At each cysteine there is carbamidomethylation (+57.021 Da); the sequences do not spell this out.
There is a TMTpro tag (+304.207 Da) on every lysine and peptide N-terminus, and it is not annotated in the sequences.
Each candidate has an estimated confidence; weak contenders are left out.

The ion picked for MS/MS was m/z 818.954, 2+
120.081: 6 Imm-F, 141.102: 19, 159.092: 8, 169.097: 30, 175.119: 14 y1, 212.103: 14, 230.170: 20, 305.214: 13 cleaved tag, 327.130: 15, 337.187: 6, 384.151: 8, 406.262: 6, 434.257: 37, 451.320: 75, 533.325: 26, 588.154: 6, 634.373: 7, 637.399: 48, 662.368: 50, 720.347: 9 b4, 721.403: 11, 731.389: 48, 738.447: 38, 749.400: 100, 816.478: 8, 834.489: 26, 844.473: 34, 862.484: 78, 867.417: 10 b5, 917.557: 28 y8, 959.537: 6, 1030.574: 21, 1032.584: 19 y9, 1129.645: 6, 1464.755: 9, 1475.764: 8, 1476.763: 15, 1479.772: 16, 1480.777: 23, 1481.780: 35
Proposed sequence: GQDDFLGNVVLR
P(correct): 0.90
Formula: C66[13C]7H118N18[15N]2O22; Explained intensity: 10%; Cleavages seen: 4 of 11; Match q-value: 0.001; Order not fixed by the main ion series: G1-D3, L6-L11

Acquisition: Source species: Mus musculus. Sample details: material: hematopoietic progenitor cells; extract: total proteome; mixed genotypes: Csnk1a1 wild type, heterozygous floxed, haploinsufficient, E98V mutant; fraction: 28. Protease for the digest: trypsin. The fragmentation method was HCD, and the measurements were made on Orbitrap Exploris 480.